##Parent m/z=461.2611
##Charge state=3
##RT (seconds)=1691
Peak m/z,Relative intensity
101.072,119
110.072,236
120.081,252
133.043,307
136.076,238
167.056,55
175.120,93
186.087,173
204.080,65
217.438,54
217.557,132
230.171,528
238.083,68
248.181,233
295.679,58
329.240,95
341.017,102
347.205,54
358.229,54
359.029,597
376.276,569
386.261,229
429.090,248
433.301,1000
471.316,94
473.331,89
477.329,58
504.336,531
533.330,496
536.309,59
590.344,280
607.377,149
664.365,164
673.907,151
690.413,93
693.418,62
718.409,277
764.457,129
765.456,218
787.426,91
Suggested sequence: [TMT6plex]-VGFGQC[Carbamidomethyl]AGK[TMT6plex]
Match confidence: almost certain, 99%
Alternative assignments: none
Calculated monoisotopic mass: 1380.7590 Da
Intensity explained: 57%
Bond coverage: 7 of 8
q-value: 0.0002
Interpreted peaks:
- 101.072: Q immonium
- 120.081: F immonium
- 133.043: C(cam) immonium
- 186.087: internal GQ
- 230.171: tag ion
- 329.240: b1
- 376.276: y1
- 386.261: b2
- 433.301: y2
- 504.336: y3
- 533.330: b3
- 664.365: y4
- 690.413: a5
- 718.409: b5

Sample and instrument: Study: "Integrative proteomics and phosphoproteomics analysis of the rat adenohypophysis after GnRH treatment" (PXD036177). The sample was sourced from Rattus norvegicus. Sample details: material: adenohypophysis; multiplexed conditions: negative control and GnRH (gonadorelin) treated. The protease here was trypsin. Note that the data were acquired on Q Exactive HF with HCD fragmentation.